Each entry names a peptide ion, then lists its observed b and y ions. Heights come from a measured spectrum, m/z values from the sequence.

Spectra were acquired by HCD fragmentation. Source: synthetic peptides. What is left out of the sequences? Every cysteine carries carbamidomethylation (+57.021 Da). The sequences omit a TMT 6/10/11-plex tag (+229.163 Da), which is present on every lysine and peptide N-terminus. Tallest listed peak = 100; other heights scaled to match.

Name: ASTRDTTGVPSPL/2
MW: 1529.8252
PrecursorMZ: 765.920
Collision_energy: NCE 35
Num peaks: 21
229.155 100 y2
301.207 3 b1
316.187 10 y3
388.239 1 b2
413.239 14 y4
431.235 1 b6++
481.759 1 b7++
489.287 1 b3
510.270 12 b8++
559.804 26 b9++
608.330 15 b10++
645.388 1 b4
651.846 27 b11++
700.373 3 b12++
760.415 5 b5
962.510 1 b7
1019.532 12 b8
1118.600 36 b9
1143.600 1 y11
1230.632 4 y12
1302.685 15 b11

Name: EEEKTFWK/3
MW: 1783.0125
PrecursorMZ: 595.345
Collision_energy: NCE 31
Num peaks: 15
359.213 42 b1
376.276 62 y1
487.782 48 b4++
488.255 46 b2
538.305 58 b5++
562.355 90 y2
584.368 84 y5++
611.840 100 b6++
617.298 47 b3
648.889 74 y6++
704.879 49 b7++
709.423 39 y3
713.411 86 y7++
810.471 39 y4
1222.672 5 b6

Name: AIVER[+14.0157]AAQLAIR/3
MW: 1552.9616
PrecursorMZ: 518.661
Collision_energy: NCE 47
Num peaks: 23
175.119 100 y1
288.203 8 y2
301.207 46 b1
336.214 2 y6++
359.240 14 y3
406.763 5 b5++
414.291 59 b2
442.282 5 b6++
456.791 4 y8++
472.324 13 y4
477.800 13 b7++
513.360 34 b3
541.830 37 b8++
598.372 12 b9++
600.383 9 y5
627.388 2 y11++
633.890 5 b10++
642.402 19 b4
671.420 19 y6
690.432 2 b11++
742.457 23 y7
1082.652 6 b8
1195.736 3 b9

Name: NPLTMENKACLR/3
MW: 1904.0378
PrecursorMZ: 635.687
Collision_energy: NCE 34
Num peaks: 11
175.119 36 y1
344.213 91 b1
495.789 27 y6++
554.350 9 b3
655.398 18 b4
676.355 9 y9++
693.894 18 b8++
729.413 18 b9++
781.423 100 y11++
809.428 18 b10++
865.970 18 b11++